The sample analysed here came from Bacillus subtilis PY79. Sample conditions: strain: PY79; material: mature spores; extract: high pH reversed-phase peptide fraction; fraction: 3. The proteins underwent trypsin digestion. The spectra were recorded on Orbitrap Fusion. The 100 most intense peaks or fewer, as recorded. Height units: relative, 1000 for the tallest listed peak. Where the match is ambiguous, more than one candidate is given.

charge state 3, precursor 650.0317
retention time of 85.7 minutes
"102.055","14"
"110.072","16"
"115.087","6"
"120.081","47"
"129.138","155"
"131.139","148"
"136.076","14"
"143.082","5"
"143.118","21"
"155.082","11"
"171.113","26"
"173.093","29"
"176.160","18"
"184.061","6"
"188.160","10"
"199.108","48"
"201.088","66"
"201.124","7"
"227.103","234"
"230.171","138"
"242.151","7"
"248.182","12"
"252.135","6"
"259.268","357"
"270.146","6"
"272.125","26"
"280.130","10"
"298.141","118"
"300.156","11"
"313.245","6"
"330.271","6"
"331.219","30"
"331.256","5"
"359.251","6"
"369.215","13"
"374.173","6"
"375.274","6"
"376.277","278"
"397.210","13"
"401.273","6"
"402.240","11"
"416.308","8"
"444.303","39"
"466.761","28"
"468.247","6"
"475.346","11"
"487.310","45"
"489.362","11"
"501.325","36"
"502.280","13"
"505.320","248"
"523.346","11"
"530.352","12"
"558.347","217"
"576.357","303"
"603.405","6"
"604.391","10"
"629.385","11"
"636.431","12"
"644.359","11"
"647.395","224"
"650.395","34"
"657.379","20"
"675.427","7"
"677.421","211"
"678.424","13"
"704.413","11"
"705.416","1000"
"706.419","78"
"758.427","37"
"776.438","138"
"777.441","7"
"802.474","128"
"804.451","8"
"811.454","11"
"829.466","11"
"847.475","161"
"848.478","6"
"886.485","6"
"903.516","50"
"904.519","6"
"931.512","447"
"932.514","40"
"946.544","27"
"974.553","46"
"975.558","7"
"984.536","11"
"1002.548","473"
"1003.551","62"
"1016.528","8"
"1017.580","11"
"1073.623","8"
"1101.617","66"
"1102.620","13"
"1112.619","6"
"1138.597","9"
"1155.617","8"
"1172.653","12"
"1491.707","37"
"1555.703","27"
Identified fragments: 376.277 y1 +K[TMT6plex]; 505.320 y2 +E; 576.357 y3 +A; 647.395 y4 +A; 776.438 y5 +E; 847.475 y6 +A; 946.544 y7 +V; 1017.580 y8 +A; 331.219 b1 +[TMT6plex]-T; 444.303 b2 +I; 501.325 b3 +G; 558.347 b4 +G; 705.416 b5 +F; 802.474 b6 +P; 931.512 b7 +E; 1002.548 b8 +A; 1101.617 b9 +V; 1172.653 b10 +A; 359.251 y1-NH3; 487.310 y2-H2O; 629.385 y4-H2O; 758.427 y5-H2O; 829.466 y6-H2O; 984.536 b8-H2O; 416.308 a2; 530.352 a4; 677.421 a5; 903.516 a7; 1073.623 a9; 644.359 parent-NH3+++; 974.553 parent++; 115.087 int AA-CO; 143.082 int AA; 143.118 int IG-CO; 171.113 int IG; 173.093 int EA-CO; 199.108 int PE-CO; 201.088 int EA; 227.103 int PE; 242.151 int AVA; 272.125 int AEA; 280.130 int PEA-H2O; 298.141 int PEA; 300.156 int EAV; 374.173 int FPE; 397.210 int PEAV; 468.247 int PEAVA; 102.055 Imm-E; 120.081 Imm-F; 230.171 cleaved tag; 129.138 reporter ion; 131.139 reporter ion; 678.424 a5 13C; 706.419 b5 13C; 777.441 y5 13C; 848.478 y6 13C; 904.519 a7 13C; 932.514 b7 13C; 1003.551 b8 13C; 1102.620 b9 13C
Call: [TMT6plex]-TIGGFPEAVAEAAEK[TMT6plex]
Probability correct: 99%
Next best: none
Mods: a TMT 6/10/11-plex tag on the N-terminus and a TMT 6/10/11-plex tag on K15
Share of listed intensity explained: 87%
Residues the ladder does not order: none